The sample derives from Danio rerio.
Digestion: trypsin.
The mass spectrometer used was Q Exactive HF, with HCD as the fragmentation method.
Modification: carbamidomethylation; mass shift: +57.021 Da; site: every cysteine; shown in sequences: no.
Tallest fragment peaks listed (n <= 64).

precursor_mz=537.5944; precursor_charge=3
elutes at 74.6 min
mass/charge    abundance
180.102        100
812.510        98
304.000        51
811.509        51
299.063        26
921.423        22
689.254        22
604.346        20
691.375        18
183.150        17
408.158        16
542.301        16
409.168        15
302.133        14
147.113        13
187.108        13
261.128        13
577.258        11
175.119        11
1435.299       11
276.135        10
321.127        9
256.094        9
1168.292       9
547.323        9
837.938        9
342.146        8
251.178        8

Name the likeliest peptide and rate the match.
{"FQTEALDDSGWTIK": "very high"}

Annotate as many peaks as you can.
y1: 147.113
b2: 276.135
y4: 547.323
b5: 577.258
y5: 604.346
y6: 691.375
y8: 921.423

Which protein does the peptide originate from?
Rod cGMP-specific 3',5'-cyclic phosphodiesterase subunit beta isoform X1 (pde6b, A0AC58IAR7), residues 369 to 382.